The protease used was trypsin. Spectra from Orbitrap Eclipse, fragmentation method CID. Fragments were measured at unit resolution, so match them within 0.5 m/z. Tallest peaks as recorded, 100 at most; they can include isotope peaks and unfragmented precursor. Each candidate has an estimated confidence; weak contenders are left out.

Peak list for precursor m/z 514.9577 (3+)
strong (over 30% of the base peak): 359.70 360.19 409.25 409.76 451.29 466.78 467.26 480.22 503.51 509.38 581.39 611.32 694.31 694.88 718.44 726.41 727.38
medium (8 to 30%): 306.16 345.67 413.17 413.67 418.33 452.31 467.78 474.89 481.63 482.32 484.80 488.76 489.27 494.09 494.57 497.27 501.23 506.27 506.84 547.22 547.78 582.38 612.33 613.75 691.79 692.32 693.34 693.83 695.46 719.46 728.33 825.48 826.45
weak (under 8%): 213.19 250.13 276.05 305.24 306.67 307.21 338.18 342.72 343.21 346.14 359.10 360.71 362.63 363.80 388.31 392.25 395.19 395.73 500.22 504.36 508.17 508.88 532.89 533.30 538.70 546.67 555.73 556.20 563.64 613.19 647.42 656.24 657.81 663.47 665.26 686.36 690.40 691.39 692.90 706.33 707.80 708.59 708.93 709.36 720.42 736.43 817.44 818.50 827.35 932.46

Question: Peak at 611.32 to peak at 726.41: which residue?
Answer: Gap of 115.09 observed, consistent with residue mass 115.03 for aspartate (D).

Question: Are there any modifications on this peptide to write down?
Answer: Yes. The peptide carries the following: a TMTpro tag on the N-terminus, carbamidomethylation on C6 and a TMTpro tag on K7.

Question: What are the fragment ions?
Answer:
  451.29 y1 +K(+304.21)
  611.32 y2 +C(+57.02)
  306.16 y2²⁺
  726.41 y3 +D
  825.48 y4 +V
  413.17 y4²⁺
  481.63 y5²⁺ +H
  418.33 b1 +(+304.21)-I
  581.39 b2 +Y
  718.44 b3 +H
  359.70 b3²⁺
  817.44 b4 +V
  409.25 b4²⁺
  932.46 b5 +D
  466.78 b5²⁺
  690.40 a3
  452.31 y1 iso1
  582.38 b2 iso1
  612.33 y2 iso1
  826.45 y4 iso1

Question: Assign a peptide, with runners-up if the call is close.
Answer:
1. (+304.21)-IYHVDC(+57.02)K(+304.21)	99%